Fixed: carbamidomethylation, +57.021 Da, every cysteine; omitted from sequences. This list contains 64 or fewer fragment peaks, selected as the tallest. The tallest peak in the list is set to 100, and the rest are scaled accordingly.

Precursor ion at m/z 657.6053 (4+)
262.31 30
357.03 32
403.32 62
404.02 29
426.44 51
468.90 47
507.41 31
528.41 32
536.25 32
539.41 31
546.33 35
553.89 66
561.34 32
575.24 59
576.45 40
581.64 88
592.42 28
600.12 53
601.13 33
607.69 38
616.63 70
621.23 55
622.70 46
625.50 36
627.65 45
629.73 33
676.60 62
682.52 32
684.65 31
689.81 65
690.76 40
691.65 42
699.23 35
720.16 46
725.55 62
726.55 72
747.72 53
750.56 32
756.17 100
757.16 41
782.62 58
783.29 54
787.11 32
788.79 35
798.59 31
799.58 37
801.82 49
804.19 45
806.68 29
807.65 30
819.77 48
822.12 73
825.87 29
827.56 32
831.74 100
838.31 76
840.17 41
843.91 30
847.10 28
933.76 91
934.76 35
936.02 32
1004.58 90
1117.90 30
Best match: K[Label:13C(6)15N(2)]SNAHYNLQNAFNLAEQHLGLTK[Label:13C(6)15N(2)] 99%
Modifications: a heavy SILAC label on K1 and a heavy SILAC label on K23 | Chemical formula: C103[13C]12H179N31[15N]4O35 | Calculated monoisotopic mass: 2626.3587 Da | Intensity explained: 27% | Backbone bonds with an ion: 11 of 22 | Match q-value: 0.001 | Organism: Mus musculus | Observed mass: 2626.392 Da
Fragment assignments: y4 = 426.44; y5 = 539.41; b5 = 546.33; y11++ = 616.63; b11++ = 625.50; y6 = 676.60; b12++ = 699.23; y13++ = 725.55; b13++ = 756.17; y14++ = 782.62; b7-NH3 = 806.68; y8 = 933.76; y8 M+1 = 934.76; y9 = 1004.58; y10 = 1117.90

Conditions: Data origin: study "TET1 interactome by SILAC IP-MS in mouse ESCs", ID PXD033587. Derived from Mus musculus. Conditions of this sample: material: embryonic stem cells; silac mix: empty vector IP (light) vs Tet1 FLAG IP (heavy). Proteolysis: trypsin. Spectra were acquired by CID fragmentation; the instrument was LTQ Orbitrap Velos. MS2 resolution: low (0.5 m/z tolerance).